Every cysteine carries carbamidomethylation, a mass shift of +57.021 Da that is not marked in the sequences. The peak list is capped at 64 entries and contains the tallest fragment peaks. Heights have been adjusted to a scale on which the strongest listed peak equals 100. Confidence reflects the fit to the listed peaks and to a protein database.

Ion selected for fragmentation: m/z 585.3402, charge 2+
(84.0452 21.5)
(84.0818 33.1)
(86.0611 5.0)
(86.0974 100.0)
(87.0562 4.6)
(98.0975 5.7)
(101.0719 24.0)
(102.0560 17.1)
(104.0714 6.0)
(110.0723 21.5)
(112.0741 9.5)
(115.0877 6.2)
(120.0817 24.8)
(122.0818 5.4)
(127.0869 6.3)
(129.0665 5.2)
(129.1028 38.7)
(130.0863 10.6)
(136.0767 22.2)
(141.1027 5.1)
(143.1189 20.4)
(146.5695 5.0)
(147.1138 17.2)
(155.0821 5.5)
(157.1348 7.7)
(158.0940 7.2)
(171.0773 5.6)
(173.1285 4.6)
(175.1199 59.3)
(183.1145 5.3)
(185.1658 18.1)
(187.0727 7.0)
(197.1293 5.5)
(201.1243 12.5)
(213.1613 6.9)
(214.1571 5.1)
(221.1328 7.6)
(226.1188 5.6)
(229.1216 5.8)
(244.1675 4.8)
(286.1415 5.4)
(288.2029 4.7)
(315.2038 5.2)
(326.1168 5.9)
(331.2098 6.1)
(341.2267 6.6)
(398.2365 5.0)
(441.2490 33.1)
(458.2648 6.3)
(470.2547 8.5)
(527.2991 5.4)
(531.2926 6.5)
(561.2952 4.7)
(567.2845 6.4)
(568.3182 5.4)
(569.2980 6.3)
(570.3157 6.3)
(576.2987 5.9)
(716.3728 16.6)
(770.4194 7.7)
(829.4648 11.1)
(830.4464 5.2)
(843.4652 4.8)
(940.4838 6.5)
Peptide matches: {"LVQLGQAEK[Formyl]R": "90%"}
PTMs: formylation on K9
Error: +8.1 ppm
Matched intensity: 40%
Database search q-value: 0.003
Protein match: Ubiquinone biosynthesis protein COQ9, mitochondrial (COQ9, O75208)
Residues: 167-176
Protein's organism: Homo sapiens
Order not shown by the fragments: L1-V2, G5-Q6, A7-E8
Annotation: 86.0974 [imm L/I], 175.1199 [y1], 101.0719 [imm Q], 84.0452 [imm E-H2O], 185.1658 [a2], 102.0560 [imm E], 716.3728 [y6], 829.4648 [y7], 470.2547 [y8-H2O^2], 158.0940 [y1-NH3], 213.1613 [b2], 940.4838 [y8-NH3], 531.2926 [y4], 331.2098 [y2]

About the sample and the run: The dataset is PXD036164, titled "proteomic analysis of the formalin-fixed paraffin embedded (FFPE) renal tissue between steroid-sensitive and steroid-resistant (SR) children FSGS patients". The material is from Homo sapiens. Pediatric focal segmental glomerulosclerosis patients were compared by steroid response to find proteins and pathways linked to steroid resistance. Formalin-fixed paraffin-embedded renal biopsies from steroid-sensitive and steroid-resistant patients were profiled by label-free LC-MS/MS proteomics. The sample: material: kidney biopsy, formalin-fixed paraffin-embedded; clinical group: focal segmental glomerulosclerosis (children). Proteins were digested with trypsin. Instrument: Q Exactive HF (fragmentation by HCD).